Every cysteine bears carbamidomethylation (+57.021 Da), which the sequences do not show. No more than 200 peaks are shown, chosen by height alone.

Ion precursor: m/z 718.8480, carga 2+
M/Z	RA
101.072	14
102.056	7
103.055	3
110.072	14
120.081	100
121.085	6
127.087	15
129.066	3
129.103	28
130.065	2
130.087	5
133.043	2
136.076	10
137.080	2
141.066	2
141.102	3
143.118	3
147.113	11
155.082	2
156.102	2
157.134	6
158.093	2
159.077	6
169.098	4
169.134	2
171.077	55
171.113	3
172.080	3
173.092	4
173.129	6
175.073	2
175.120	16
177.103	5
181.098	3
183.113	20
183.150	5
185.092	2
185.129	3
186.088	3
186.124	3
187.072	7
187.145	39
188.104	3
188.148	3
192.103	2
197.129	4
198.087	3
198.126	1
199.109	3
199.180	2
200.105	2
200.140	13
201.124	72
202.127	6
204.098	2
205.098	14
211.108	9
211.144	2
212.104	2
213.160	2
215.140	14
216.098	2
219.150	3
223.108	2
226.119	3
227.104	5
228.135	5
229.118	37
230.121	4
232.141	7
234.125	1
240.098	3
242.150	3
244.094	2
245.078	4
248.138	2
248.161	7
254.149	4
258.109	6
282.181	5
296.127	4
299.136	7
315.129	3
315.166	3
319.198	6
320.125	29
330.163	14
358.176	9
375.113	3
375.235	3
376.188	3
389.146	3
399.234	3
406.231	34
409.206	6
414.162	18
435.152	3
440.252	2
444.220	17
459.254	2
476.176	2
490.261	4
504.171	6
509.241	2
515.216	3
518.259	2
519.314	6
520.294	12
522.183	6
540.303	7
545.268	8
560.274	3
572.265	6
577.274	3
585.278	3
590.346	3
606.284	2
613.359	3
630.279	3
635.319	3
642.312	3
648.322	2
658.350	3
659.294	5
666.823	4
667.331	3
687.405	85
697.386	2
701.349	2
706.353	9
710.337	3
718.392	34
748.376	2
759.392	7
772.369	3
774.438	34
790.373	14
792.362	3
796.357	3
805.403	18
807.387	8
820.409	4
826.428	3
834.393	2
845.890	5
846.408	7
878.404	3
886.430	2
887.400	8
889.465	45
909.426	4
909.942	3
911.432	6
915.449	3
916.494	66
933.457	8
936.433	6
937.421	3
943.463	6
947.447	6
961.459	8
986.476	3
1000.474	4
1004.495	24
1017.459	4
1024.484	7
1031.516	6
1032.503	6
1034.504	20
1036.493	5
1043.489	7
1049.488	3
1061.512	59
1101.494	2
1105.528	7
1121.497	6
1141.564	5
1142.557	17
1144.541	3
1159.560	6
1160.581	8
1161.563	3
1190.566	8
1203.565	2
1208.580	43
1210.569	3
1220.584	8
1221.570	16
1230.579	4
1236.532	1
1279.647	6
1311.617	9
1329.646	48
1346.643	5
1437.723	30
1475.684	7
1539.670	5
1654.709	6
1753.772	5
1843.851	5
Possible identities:
1) EVFGDN[Deamidated]SPAISATK (prob. 99%)
PTMs: deamidation on N6
Elemental formula: C62H97N15O24
Monoisotopic mass: 1435.6831 Da
Matched intensity: 41%
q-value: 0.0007
Measured neutral mass: 1435.681 Da
Order not fixed by the main ion series: E1-V2
Marked peaks:
102.06  a(1)
120.08  imm(F)
121.09  imm(F) iso1
129.10  y(1)-18
130.09  y(1)-17
141.07  internal SA-18
141.10  internal PA-28
147.11  y(1)
155.08  internal AT-18
157.13  internal AI-28
159.08  internal SA
169.10  internal PA
173.09  internal AT
177.10  internal FG-28
185.09  internal SP
185.13  internal AI
201.12  a(2)
202.13  a(2) iso1
205.10  internal FG
211.11  b(2)-18
229.12  b(2)
230.12  b(2) iso1
248.16  y(2)
282.18  internal PAI
319.20  y(3)
320.13  internal FGD
358.18  b(3)-18
375.11  internal GDN[Deamidated]S
376.19  b(3)
406.23  y(4)
435.15  internal FGDN[Deamidated]
440.25  internal PAISA
519.31  y(5)
590.35  y(6)
687.41  y(7)
710.34  parent-17^2+
774.44  y(8)
889.47  y(9)
986.48  y(10)-18
1004.50  y(10)
1061.51  y(11)
1190.57  y(12)-18
1208.58  y(12)

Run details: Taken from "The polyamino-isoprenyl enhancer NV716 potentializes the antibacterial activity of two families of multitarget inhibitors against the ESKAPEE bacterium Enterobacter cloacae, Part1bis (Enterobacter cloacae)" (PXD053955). Sample from Enterobacter cloacae. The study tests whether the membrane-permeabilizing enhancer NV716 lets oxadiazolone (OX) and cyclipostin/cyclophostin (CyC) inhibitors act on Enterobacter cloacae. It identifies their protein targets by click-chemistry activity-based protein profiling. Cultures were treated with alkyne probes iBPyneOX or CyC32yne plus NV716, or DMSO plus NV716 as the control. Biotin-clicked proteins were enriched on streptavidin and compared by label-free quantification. Sample details: strain: ATCC 23355; material: cell lysate; extract: streptavidin enrichment of click-labelled proteins. Digestion protease: trypsin. Spectra were acquired on Q Exactive Plus. The software merged each recognised isotope cluster into one peak at charge 1.